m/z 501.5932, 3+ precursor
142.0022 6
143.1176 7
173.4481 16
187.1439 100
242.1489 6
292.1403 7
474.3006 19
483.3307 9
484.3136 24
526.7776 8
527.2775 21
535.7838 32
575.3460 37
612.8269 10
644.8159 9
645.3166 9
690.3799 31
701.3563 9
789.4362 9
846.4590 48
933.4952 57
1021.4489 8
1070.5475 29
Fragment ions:
187.1439	a2
474.3006	y4
526.7776	y10-H2O++
535.7838	y10++
575.3460	y5
644.8159	y12++
645.3166	y12++ iso1
690.3799	y6
701.3563	y13++
789.4362	y7
846.4590	y8
933.4952	y9
1070.5475	y10
Sequence: TIAM(+15.99)HSGVDTSVLR - firm, 99%
Mods: oxidation on M4; Theoretical neutral mass: 1501.7559 Da; Intensity explained: 78%; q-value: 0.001; Protein: Sestrin-2 (SESN2, P58004); Species: Homo sapiens; Cleavage: one end was not made by the enzyme; Stretches of unproven order: A3-M4, S11-R14

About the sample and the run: Species of origin: Homo sapiens. Sample details: strain: HepG2; material: cell lysate; extract: anti-Flag pull-down; time: 24 h after adenovirus. Digest: trypsin. Measured on Orbitrap Fusion (HCD).